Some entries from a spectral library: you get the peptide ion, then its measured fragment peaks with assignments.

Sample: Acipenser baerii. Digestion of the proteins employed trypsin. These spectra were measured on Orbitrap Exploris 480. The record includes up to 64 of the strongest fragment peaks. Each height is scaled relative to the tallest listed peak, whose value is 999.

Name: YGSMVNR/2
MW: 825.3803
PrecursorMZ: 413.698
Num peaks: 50
104.038 58
112.087 17 Imm-R-NH3
125.070 15
130.083 38
136.075 999 Imm-Y
139.086 16
143.081 17
148.072 34
158.092 32 y1-NH3
167.053 26
169.134 26
175.119 146 y1
185.092 17
191.085 21 int(SM-CO)
193.097 70 a2
199.180 122
201.122 29
203.103 20
204.135 35
207.111 15
213.087 15
219.081 16 int(SM)
219.135 55
221.092 103 b2
227.176 23
229.128 16
231.097 13
233.133 31
238.120 57
239.162 29
255.110 19
258.117 39
262.152 31
272.135 56 y2-NH3
281.197 23
289.158 74 y2
292.094 51
301.662 62
308.136 46
323.161 24 y6-H2O++
371.200 28 y3-NH3
388.230 146 y3
435.273 56
505.265 36
519.271 111 y4
602.313 152
606.302 269 y5
645.311 99 y6-H2O
663.325 664 y6
761.364 30
Confidence in the match: 0.99